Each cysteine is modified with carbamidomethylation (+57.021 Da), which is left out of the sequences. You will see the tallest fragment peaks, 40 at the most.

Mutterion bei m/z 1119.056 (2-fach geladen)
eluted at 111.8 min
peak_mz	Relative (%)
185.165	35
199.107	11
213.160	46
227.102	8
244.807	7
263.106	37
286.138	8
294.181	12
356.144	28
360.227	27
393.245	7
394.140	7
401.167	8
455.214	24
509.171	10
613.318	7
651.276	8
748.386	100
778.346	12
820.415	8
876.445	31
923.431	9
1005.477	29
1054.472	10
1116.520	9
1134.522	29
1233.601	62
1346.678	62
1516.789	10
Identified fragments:
m/z 294.181: y2
m/z 393.245: y3
m/z 748.386: y6
m/z 876.445: y8
m/z 1005.477: y9
m/z 1134.522: y10
m/z 1233.601: y11
m/z 1346.678: y12
m/z 1516.789: y14
m/z 213.160: b2
m/z 360.227: b3
m/z 778.346: b7
m/z 1116.520: y10-H2O
m/z 185.165: a2
m/z 199.107: int(PE-CO)
m/z 227.102: int(PE)
m/z 286.138: int(DGI)
m/z 356.144: int(PEE)
m/z 394.140: int(FMD)
m/z 401.167: int(DDGI)
m/z 455.214: int(PEEV)
m/z 509.171: int(FMDD)
ID: VIFMDDGIIVEEGAPEEVFK
P(correct): 99%
Formula: C102H157N21O33S | Bonds covered: 12 of 19 | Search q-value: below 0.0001 | Source protein: Amino acid ABC transporter ATP-binding protein (IGS65_005115, A0AAX1K0P0) | Protein positions: 210-229 | Measured neutral mass: 2236.097 Da | Order taken from the database: V1-I2, M4-D6, G13-A14, P15-E17, F19-K20

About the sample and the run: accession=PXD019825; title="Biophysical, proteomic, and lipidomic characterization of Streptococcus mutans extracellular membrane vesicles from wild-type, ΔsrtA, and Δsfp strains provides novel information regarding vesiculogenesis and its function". The sample was sourced from Streptococcus mutans serotype C. Recorded for this sample: material: cytoplasmic membrane; medium: Terleckyj defined medium; genotype: sfp deletion. Protein cleavage by trypsin. Acquired on Q Exactive HF.